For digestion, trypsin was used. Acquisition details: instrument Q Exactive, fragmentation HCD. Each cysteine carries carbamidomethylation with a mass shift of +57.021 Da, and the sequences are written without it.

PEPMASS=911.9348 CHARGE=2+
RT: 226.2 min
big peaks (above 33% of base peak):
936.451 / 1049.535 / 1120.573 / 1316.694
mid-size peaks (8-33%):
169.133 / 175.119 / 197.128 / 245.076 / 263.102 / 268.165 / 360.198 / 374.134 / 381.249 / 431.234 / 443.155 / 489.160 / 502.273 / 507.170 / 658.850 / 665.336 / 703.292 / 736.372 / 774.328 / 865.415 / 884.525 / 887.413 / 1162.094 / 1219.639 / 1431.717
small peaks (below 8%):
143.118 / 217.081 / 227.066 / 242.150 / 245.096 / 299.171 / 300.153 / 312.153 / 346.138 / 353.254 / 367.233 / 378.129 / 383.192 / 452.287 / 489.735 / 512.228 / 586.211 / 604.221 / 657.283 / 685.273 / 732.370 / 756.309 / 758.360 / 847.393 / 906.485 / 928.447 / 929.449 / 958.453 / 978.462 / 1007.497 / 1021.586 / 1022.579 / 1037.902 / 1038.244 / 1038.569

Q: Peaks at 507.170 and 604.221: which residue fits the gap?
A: They sit 97.051 apart, and that matches proline (P) (residue mass 97.053).

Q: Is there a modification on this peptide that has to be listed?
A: No, nothing to report.

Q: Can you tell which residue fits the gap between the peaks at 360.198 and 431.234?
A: The difference is 71.036, which corresponds to alanine (A), residue mass 71.037.

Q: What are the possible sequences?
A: EDFDPVAIAEAYAAGGAR, probability 0.99

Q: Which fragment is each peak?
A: 169.133 (internal PV-CO), 175.119 (y1), 197.128 (internal PV), 217.081 (a2), 227.066 (b2-H2O), 245.076 (b2), 263.102 (internal DF), 268.165 (internal PVA), 312.153 (internal DPV), 360.198 (y4), 374.134 (b3-H2O), 378.129 (internal DFD), 381.249 (internal PVAI), 383.192 (internal DPVA), 431.234 (y5), 452.287 (internal PVAIA), 489.160 (b4-H2O), 502.273 (y6), 507.170 (b4), 586.211 (b5-H2O), 604.221 (b5), 658.850 (y14 2+), 665.336 (y7), 703.292 (b6), 736.372 (y8), 774.328 (b7), 865.415 (y9), 887.413 (b8), 936.451 (y10), 958.453 (b9), 1049.535 (y11), 1120.573 (y12), 1219.639 (y13), 1316.694 (y14), 1431.717 (y15)

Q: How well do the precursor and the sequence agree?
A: The expected m/z is 911.9339, making the error +0.9 ppm.

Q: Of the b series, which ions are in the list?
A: b2, b4, b5, b6, b7, b8 and b9.

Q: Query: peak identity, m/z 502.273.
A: Peak m/z 502.273 -> y6: the last 6 residues (AAGGAR), charge 1+.

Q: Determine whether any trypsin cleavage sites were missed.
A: None.